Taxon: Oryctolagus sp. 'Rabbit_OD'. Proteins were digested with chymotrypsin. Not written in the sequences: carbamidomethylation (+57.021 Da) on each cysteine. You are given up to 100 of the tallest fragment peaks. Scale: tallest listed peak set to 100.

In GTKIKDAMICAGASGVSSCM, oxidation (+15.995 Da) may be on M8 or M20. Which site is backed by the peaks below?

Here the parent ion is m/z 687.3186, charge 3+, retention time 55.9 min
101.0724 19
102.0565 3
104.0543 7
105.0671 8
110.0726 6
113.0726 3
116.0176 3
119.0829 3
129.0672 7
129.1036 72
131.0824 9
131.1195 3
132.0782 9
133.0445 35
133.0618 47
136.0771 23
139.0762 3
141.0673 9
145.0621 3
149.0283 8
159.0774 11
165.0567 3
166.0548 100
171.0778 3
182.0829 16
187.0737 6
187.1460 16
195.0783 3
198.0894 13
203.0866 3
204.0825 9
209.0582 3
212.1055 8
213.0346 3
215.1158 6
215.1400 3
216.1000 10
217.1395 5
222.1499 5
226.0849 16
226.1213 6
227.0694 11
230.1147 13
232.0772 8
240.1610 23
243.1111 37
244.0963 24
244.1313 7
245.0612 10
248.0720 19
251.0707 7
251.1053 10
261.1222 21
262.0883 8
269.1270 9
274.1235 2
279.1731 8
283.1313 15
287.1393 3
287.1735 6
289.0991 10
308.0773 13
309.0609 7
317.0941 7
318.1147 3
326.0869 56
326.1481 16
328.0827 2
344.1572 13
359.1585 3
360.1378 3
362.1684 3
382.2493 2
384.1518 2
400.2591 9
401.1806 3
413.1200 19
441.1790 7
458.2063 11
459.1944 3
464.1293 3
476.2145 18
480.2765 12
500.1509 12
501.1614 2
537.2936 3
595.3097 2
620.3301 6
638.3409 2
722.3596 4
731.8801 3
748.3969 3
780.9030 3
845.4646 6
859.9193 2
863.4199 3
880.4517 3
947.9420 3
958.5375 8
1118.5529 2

The site turns out to be M20: GTKIKDAMICAGASGVSSCM[Oxidation]. Placement on M20 fits y1 at 166.0548, y2 at 326.0869 and y3 at 413.1200; placement on M8 does not.

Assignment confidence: 99%
Labelled peaks: y1-CH4SO at 102.0565 | M immonium at 104.0543 | a2 at 131.0824 | C(cam) immonium at 133.0445 | b2-H2O at 141.0673 | b2 at 159.0774 | y1 at 166.0548 | int GAS-H2O at 198.0894 | int GAS at 216.1000 | int SGV-H2O at 226.1213 | int SGV at 244.1313 | y2-CH4SO at 262.0883 | int AGAS at 287.1393 | b3 at 287.1735 | int CAG at 289.0991 | y2-H2O at 308.0773 | int DAM at 318.1147 | y2 at 326.0869 | int CAGA at 360.1378 | b4-H2O at 382.2493 | b4 at 400.2591 | y3 at 413.1200 | y4 at 500.1509 | b11(2+) at 595.3097 | b15-H2O(2+) at 722.3596 | b16(2+) at 780.9030 | b8 at 845.4646 | b19(2+) at 947.9420 | b9 at 958.5375